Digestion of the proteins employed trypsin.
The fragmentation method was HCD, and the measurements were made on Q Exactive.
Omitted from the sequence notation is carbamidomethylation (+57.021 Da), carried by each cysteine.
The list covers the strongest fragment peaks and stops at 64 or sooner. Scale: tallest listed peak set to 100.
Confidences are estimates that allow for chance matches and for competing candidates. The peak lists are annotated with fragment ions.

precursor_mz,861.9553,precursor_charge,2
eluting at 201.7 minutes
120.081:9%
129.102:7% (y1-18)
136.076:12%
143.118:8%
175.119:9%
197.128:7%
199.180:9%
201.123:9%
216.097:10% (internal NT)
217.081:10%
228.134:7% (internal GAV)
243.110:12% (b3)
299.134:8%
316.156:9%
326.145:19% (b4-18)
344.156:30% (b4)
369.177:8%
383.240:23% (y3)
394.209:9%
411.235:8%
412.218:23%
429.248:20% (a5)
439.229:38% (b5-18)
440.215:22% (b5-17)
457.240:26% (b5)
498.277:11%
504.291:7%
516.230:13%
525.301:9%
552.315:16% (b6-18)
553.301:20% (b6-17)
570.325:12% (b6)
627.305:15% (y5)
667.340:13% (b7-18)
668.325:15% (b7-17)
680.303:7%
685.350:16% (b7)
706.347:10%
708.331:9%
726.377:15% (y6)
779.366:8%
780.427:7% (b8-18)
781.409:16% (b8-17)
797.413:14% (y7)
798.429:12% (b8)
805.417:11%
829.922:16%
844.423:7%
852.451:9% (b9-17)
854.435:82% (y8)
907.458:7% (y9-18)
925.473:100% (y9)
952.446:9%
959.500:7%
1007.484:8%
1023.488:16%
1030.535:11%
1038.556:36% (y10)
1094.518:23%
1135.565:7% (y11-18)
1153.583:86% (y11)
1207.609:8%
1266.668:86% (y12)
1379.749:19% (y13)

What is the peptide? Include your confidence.
AGNTLLDIAGAVEDHVK
Assignment confidence: 0.99

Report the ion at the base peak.
m/z: 925.473 | Ion: y9 | Description: the last 9 residues (AGAVEDHVK), charge 1+

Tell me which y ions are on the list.
y3, y5, y6, y7, y8, y9, y10, y11, y12 and y13.

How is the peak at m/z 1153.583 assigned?
m/z 1153.583 corresponds to y11, i.e. the last 11 residues (DIAGAVEDHVK), charge 1+.

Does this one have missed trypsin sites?
No site was missed.